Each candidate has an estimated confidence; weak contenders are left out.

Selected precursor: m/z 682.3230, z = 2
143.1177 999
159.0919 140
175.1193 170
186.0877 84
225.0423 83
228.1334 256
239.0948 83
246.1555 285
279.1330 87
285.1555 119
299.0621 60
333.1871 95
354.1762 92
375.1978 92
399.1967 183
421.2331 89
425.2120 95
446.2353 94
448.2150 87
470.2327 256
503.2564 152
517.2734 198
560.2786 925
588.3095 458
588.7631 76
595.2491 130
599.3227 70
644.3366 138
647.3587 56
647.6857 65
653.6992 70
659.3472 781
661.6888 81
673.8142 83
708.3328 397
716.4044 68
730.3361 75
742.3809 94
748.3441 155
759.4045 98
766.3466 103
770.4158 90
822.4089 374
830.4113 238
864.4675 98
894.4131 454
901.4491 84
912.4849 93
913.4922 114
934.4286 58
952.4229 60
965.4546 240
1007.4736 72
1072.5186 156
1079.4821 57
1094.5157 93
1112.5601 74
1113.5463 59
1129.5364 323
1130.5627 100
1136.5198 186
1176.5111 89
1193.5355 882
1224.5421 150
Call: (+57.02)-IGGNAWLM(+15.99)DSAR, probability 0.85
Chemical formula: C57H90N18O19S | Error: -2.6 ppm | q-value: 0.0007 | Order taken from the database: none
Peak identities: y1 at 175.1193 | y2 at 246.1555 | y3 at 333.1871 | y4 at 448.2150 | y5 at 595.2491 | y6 at 708.3328 | y7 at 894.4131 | y8 at 965.4546 | y9 at 1079.4821 | y10 at 1136.5198 | y11 at 1193.5355 | b2 at 228.1334 | b3 at 285.1555 | b4 at 399.1967 | b5 at 470.2327 | y6-CH4SO at 644.3366 | y7-CH4SO at 830.4113 | y8-CH4SO at 901.4491 | y10-CH4SO at 1072.5186 | y11-CH4SO at 1129.5364 | y11-NH3 at 1176.5111 | y11-NH3++ at 588.7631 | a1 at 143.1177 | prec-NH3++ at 673.8142 | NA internal at 186.0877 | immonium W at 159.0919

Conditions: Sample species: Pseudomonas aeruginosa BWHPSA046. Recorded for this sample: strain: PAO1; material: total cell lysate; extract: streptavidin enrichment of desthiobiotin-clicked proteins. The protein sample was treated with trypsin for digestion. Instrument used: Q Exactive Plus. The peak lists were processed by MaxQuant, which moves fragments of known charge to their 1+ m/z.